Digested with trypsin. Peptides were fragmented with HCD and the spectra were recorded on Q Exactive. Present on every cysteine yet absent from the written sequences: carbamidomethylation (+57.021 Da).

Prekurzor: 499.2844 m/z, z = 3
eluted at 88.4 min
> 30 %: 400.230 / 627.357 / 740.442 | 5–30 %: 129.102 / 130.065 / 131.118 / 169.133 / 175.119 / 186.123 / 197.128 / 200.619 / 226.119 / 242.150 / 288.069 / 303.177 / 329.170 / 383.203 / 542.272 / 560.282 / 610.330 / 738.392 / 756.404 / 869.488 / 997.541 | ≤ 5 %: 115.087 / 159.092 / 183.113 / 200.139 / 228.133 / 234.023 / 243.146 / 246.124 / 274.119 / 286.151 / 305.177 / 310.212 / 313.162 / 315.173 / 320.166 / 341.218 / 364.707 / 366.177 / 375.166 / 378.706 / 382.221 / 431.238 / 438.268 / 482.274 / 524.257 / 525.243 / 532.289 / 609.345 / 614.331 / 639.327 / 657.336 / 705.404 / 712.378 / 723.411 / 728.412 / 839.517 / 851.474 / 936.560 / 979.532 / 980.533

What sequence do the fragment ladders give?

Precursor: m/z 499.2844; charge: 3+; neutral mass: 1494.831 Da.

y-ion ladder, read starting at the C-terminus, from H2O plus a proton (19.018):
y1 175.119: +156.101 = R
y2 303.177: +128.058 = Q
y3 400.230: +97.053 = P
y5 627.357: +227.127 = a gap consistent with A + R, or L/I + N, or Q + V
y6 740.442: +113.085 = L/I
y7 839.517: +99.075 = V
y8 936.560: +97.043 = P
Interval from the last y ion to the full peptide (MH+): 559.28 = residues left unassigned

b ladder as read from the N-terminus, with a proton (1.007) as the base:
b2 186.123: +185.116 = a gap consistent with G + K
b(n) 560.282: +374.159 = residues left unassigned
b(n) 657.336: +97.054 = P
b(n) 756.404: +99.068 = V
b(n) 869.488: +113.084 = L/I
b(n) 997.541: +128.053 = Q

Across the two ladders, b 997.541 to the complement of y 400.230: 99.07 = V

Together the steps give [gap 185.116][gap 374.159]PVLQVPQR, with each open stretch written as its mass. Read L as L or I.

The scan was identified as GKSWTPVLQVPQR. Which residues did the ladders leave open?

GK weighs 185.116, for the gap of 185.116.
SWT weighs 374.159, for the gap of 374.159.
Total: 1494.831 Da calculated, 1494.831 Da from the precursor.

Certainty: 0.98
Marked peaks: immonium W 159.092; int PV-CO 169.133; y1 175.119; b2 186.123; int PV 197.128; int QV-CO 200.139; y3^2+ 200.619; int PQ 226.119; int QV 228.133; int LQ 242.150; int SW-CO 246.124; int SW 274.119; y2-NH3 286.151; y2 303.177; int PVL 310.212; b6-H2O^2+ 320.166; b6^2+ 329.170; int VLQ 341.218; int SWT 375.166; b7^2+ 378.706; y3-H2O 382.221; y3-NH3 383.203; y3 400.230; int PVLQ 438.268; y4-NH3 482.274; a5 532.289; b5-H2O 542.272; b5 560.282; y5-NH3 610.330; y5 627.357; b6-H2O 639.327; b6 657.336; y6-NH3 723.411; a7 728.412; b7-H2O 738.392; y6 740.442; b7 756.404; y7 839.517; b8-H2O 851.474; b8 869.488; y8 936.560; b9-H2O 979.532; b9 997.541